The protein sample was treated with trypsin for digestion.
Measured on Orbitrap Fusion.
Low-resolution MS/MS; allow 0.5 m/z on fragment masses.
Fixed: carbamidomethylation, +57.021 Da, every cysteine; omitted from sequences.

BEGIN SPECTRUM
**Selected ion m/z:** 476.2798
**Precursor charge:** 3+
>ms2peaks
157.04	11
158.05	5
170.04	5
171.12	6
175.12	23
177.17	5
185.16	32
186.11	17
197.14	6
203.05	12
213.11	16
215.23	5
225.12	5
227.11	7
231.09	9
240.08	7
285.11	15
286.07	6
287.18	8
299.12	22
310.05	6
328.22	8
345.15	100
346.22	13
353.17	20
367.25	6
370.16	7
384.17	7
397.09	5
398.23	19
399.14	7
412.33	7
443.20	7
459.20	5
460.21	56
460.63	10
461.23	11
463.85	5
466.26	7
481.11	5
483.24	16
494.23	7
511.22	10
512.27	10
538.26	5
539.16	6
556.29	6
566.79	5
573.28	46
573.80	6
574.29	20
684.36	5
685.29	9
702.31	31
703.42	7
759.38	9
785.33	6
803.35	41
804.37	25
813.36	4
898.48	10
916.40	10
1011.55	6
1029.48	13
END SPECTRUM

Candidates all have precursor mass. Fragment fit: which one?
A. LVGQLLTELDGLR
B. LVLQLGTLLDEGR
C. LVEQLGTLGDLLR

Candidate A.

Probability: 99%
Matched peaks:
* 157.04 = y1-H2O
* 175.12 = y1
* 185.16 = a2
* 213.11 = b2
* 231.09 = y4++
* 287.18 = y5++
* 328.22 = y3-NH3
* 345.15 = y3
* 370.16 = a4
* 398.23 = b4
* 399.14 = b4 isotope
* 443.20 = y4-NH3
* 460.21 = y4
* 483.24 = a5
* 494.23 = b5-NH3
* 511.22 = b5
* 556.29 = y5-NH3
* 573.28 = y5
* 684.36 = y6-H2O
* 685.29 = y6-NH3
* 702.31 = y6
* 703.42 = y6 isotope
* 785.33 = y7-H2O
* 803.35 = y7
* 804.37 = y7 isotope
* 898.48 = y8-H2O
* 916.40 = y8
* 1011.55 = y9-H2O
* 1029.48 = y9